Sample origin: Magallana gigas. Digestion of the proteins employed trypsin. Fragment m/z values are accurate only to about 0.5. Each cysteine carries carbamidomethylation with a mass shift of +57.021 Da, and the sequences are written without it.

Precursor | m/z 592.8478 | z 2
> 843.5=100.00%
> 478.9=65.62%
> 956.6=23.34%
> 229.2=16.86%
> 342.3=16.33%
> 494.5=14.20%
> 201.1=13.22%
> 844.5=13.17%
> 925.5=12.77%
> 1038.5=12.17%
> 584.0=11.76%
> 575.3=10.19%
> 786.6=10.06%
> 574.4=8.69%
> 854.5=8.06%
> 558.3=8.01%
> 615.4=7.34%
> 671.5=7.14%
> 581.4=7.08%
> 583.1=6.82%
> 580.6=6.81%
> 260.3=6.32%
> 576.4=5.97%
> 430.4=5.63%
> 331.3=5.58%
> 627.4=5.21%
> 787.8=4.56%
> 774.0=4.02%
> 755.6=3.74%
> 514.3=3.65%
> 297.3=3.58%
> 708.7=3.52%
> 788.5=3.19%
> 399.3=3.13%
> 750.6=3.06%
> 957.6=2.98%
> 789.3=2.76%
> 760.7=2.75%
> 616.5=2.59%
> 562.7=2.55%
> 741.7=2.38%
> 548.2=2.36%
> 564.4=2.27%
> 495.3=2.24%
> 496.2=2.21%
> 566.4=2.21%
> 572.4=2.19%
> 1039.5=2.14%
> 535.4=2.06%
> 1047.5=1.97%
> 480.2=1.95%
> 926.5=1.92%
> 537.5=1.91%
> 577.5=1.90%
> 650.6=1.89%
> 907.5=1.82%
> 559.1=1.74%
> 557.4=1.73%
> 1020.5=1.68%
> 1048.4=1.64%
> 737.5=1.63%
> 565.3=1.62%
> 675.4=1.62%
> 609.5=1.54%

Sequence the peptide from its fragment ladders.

For precursor m/z 592.8478 and charge 2+: neutral mass 1183.681 Da.

y series, C-terminal residue first, counted from water plus a proton (19.018):
y2 260.3: +241.3 = a gap that could be K/Q + L/I
y3 331.3: +71.0 = A
y4 430.4: +99.1 = V
y5 558.3: +127.9 = K/Q
y6 671.5: +113.2 = L/I
y7 786.6: +115.1 = D
y8 843.5: +56.9 = G
y9 956.6: +113.1 = L/I
Step from the last y ion to MH+: 228.1 = a gap that could be D + L/I, or E + V, or M + P, or N + N

The b-ion series, read from the N-terminus, with a start of 1.007 (one proton):
b2 229.2: +228.2 = a gap that could be D + L/I, or E + V, or M + P, or N + N
b3 342.3: +113.1 = L/I
b4 399.3: +57.0 = G
b5 514.3: +115.0 = D
b6 627.4: +113.1 = L/I
b7 755.6: +128.2 = K/Q
b8 854.5: +98.9 = V
b9 925.5: +71.0 = A
b10 1038.5: +113.0 = L/I
Difference between MH+ less water and the last b ion: 128.2 = K/Q

That gives {228.2}LGDL(K/Q)VAL(K/Q); these steps do not settle the rest. L = Leu or Ile.

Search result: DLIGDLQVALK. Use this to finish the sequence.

228.2 = DL (calculated 228.111)
Total: 1183.681 Da calculated, 1183.681 Da from the precursor.

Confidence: high
Peak labels: 843.5 is y8; 478.9 is y9 2+; 956.6 is y9; 229.2 is b2; 342.3 is b3; 201.1 is a2; 844.5 is y8 M+1; 925.5 is b9; 1038.5 is b10; 584.0 is p-H2O 2+; 786.6 is y7; 854.5 is b8; 558.3 is y5; 671.5 is y6; 260.3 is y2; 430.4 is y4; 331.3 is y3; 627.4 is b6; 755.6 is b7; 514.3 is b5; 399.3 is b4; 957.6 is y9 M+1; 1039.5 is b10 M+1; 535.4 is y10 2+; 926.5 is b9 M+1